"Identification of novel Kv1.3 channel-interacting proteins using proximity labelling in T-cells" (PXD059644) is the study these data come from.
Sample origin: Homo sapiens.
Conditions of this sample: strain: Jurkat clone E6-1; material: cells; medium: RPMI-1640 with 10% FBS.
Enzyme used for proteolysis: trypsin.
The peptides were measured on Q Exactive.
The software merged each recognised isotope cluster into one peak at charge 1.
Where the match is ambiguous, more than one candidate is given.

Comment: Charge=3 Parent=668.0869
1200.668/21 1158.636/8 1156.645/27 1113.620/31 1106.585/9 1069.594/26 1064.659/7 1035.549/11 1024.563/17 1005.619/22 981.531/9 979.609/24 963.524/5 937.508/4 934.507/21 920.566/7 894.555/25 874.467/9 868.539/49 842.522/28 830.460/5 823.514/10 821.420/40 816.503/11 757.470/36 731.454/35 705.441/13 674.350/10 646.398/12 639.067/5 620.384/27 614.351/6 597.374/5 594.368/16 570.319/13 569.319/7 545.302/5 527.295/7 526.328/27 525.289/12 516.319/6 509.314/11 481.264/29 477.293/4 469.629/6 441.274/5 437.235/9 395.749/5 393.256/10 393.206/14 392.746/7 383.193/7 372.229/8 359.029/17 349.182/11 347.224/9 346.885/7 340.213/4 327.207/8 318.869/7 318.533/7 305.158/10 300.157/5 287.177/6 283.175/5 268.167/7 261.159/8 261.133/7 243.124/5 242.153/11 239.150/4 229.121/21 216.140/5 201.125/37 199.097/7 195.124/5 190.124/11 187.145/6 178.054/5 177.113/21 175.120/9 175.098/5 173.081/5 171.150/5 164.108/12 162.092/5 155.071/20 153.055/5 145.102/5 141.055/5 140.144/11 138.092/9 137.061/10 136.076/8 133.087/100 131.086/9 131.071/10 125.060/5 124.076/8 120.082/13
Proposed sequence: unidentified
Precursor neutral mass: 2001.239 Da